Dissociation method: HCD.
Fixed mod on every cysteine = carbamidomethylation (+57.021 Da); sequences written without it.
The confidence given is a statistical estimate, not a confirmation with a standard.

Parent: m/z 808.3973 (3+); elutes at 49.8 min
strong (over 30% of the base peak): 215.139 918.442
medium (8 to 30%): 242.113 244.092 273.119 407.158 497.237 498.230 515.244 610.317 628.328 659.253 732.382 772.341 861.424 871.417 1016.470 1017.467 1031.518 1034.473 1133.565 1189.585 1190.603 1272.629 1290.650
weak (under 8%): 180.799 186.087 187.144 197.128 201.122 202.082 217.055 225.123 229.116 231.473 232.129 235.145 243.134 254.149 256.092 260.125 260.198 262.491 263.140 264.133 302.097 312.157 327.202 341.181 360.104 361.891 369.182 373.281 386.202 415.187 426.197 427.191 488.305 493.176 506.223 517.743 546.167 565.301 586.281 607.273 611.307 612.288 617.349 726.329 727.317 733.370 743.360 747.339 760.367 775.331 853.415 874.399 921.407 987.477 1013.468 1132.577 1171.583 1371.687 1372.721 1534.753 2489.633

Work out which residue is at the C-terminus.
K = lysine.

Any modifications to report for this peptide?
No, there is none to report.

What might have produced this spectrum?
1) EISNAIDQYVTGTIGEDEDLIK (prob. 0.99)

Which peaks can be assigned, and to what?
{"186.087": "int NA", "187.144": "y3²⁺", "201.122": "int IS", "202.082": "int SN", "215.139": "a2", "225.123": "b2-H2O", "229.116": "int ID", "235.145": "int YV-CO", "242.113": "int TGT-H2O", "243.134": "b2", "244.092": "int DQ", "260.125": "int TGT", "260.198": "y2", "263.140": "int YV", "273.119": "int SNA", "302.097": "int GED", "312.157": "b3-H2O", "360.104": "int DED", "373.281": "y3", "386.202": "int ISNA", "407.158": "int DQY", "426.197": "b4-H2O", "427.191": "b4-NH3", "488.305": "y4", "497.237": "b5-H2O", "506.223": "int DQYV", "515.244": "b5", "610.317": "b6-H2O", "611.307": "b6-NH3", "617.349": "y5", "628.328": "b6", "726.329": "b7-NH3", "732.382": "y6", "743.360": "b7", "853.415": "b8-H2O", "861.424": "y7", "871.417": "b8", "918.442": "y8", "1016.470": "b9-H2O", "1017.467": "b9-NH3", "1031.518": "y9", "1034.473": "b9", "1132.577": "y10", "1133.565": "b10", "1171.583": "y11-H2O", "1189.585": "y11", "1272.629": "y12-H2O", "1290.650": "y12", "1371.687": "y13-H2O", "1534.753": "y14-H2O"}

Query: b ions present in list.
b2, b5, b6, b7, b8, b9 and b10.